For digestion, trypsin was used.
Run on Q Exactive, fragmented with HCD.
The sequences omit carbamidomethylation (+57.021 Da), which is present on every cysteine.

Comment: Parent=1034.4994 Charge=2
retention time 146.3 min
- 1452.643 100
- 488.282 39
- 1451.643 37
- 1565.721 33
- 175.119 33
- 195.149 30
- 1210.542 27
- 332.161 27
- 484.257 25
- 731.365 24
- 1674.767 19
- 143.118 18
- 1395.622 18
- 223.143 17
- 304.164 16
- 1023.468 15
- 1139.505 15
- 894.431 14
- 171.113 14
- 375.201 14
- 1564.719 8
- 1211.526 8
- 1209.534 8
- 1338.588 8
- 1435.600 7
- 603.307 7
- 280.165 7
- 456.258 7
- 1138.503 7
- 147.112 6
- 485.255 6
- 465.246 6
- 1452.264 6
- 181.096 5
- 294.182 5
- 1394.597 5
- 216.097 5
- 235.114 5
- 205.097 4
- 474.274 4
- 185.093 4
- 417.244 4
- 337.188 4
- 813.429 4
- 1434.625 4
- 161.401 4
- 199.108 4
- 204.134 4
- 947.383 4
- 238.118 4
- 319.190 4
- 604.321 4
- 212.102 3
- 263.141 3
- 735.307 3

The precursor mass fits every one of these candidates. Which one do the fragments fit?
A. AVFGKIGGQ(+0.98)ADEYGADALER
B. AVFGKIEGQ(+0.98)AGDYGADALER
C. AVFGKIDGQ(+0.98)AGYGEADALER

AVFGKIGGQ(+0.98)ADEYGADALER, choice A. b and y ions with a match: 16 for A, 11 for B and 10 for C.

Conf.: 0.95
What each peak is: [(143.118, "a(2)"), (171.113, "b(2)"), (175.119, "y(1)"), (205.097, "internal FG"), (304.164, "y(2)"), (375.201, "b(4)"), (417.244, "y(3)"), (488.282, "y(4)"), (603.307, "y(5)"), (731.365, "y(7)"), (894.431, "y(8)"), (1023.468, "y(9)"), (1138.503, "y(10)"), (1209.534, "y(11)"), (1338.588, "y(12)"), (1395.622, "y(13)"), (1434.625, "y(14)-H2O"), (1435.600, "y(14)-NH3"), (1452.643, "y(14)"), (1565.721, "y(15)")]